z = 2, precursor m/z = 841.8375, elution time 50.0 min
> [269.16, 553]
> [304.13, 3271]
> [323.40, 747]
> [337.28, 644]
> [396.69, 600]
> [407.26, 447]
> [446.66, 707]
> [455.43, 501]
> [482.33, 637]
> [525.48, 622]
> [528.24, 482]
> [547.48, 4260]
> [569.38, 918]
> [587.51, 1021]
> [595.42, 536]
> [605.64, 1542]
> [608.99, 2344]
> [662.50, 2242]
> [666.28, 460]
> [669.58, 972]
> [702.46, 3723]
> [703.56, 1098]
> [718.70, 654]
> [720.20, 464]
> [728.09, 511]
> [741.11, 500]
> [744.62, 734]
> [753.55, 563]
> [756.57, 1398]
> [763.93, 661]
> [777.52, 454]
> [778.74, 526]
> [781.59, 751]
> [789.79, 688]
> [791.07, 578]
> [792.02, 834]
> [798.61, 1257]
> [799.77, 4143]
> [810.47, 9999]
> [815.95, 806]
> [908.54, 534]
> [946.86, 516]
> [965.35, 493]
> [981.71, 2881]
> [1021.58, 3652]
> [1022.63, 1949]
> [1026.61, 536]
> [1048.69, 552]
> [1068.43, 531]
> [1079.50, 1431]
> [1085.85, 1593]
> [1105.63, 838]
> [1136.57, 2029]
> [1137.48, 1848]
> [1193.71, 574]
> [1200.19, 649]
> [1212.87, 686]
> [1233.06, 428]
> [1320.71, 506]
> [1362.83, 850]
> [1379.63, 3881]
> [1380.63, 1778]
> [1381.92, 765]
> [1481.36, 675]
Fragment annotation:
  304.13 y2
  455.43 b4-NH3
  547.48 y5
  569.38 b5-H2O
  587.51 b5
  662.50 y6
  702.46 b6
  703.56 b6 13C
  777.52 y7
  798.61 y14++
  981.71 y9
  1021.58 b9
  1022.63 b9 13C
  1079.50 y10-NH3
  1136.57 b10
  1137.48 b10 13C
  1193.71 y11-H2O
  1362.83 b13-NH3
  1379.63 b13
  1380.63 b13 13C
Peptide: SNNRDDGFDDAGDER
Assignment confidence: very strong, 99%
Intensity explained: 47%; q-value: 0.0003; From protein: Glycosyltransferase (LOC123166118, A0A3B6TWZ3); Measured neutral mass: 1681.660 Da; Stretches of unproven order: N2-D5, G7-F8, A11-D13, E14-R15

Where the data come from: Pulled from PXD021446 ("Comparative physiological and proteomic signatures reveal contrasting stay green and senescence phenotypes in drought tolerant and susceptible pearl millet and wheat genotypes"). Organisms in this study: Triticum aestivum and [Pennisetum] glaucum subsp. monodii. SDS/phenol protein extraction, SDS-PAGE pre-fractionation, in-gel trypsin digestion; 1 µg peptides on EASY-Spray C18 50 cm column, 90 min gradient, nESI-MS/MS on LTQ Orbitrap Elite, top-20 CID data-dependent acquisition; NSAF label-free quantification. Experimental condition: extract: total protein, SDS-PAGE pre-fractionated, in-gel tryptic digest. Proteolysis: trypsin. These are CID spectra acquired on LTQ Orbitrap Elite. Expect fragment mass errors of up to 0.5 m/z.